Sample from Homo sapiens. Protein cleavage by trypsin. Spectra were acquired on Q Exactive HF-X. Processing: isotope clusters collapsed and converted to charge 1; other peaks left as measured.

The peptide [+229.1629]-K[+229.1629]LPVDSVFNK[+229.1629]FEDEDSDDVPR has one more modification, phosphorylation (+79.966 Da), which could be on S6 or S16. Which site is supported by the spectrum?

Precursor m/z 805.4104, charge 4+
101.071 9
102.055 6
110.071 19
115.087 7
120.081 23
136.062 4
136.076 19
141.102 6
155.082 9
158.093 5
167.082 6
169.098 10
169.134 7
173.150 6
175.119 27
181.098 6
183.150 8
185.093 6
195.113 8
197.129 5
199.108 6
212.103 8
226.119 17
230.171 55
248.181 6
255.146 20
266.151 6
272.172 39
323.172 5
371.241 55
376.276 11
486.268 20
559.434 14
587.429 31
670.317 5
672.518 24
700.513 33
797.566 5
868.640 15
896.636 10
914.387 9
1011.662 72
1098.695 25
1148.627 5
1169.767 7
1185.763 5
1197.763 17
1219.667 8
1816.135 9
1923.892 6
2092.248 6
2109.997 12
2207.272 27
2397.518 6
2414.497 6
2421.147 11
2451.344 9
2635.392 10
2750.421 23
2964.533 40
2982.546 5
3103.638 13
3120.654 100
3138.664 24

A modification at S16 accounts for b6 at 1098.695, b7 at 1197.763 and b13 at 2207.272, whereas one at S6 does not. With the modification at S16, the peptide reads [+229.1629]-K[+229.1629]LPVDSVFNK[+229.1629]FEDEDS[+79.9663]DDVPR.

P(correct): 0.99
Annotated peaks: y1 +R (175.12); y2 +P (272.17); y3 +V (371.24); y4 +D (486.27); b1 +[+229.1629]-K[+229.1629] (587.43); b2 +L (700.51); b3 +P (797.57); b4 +V (896.64); b5 +D (1011.66); b6 +S (1098.70); b7 +V (1197.76); b10 +FNK[+229.1629] (1816.14); b12 +FE (2092.25); b13 +D (2207.27); b15 +ED (2451.34); y1-NH3 (158.09); y2-NH3 (255.15); y6-H3PO4 (670.32); y8-H3PO4 (914.39); y14-H3PO4 (1923.89); y16-H3PO4 (2110.00); y19-H3PO4 (2421.15); b17-H3PO4 (2635.39); b18-H3PO4 (2750.42); a1 (559.43); a2 (672.52); a4 (868.64); a7 (1169.77); internal-PV-CO (169.13); internal-PV (197.13); imm(E) (102.06); imm(F) (120.08); intact tag (230.17)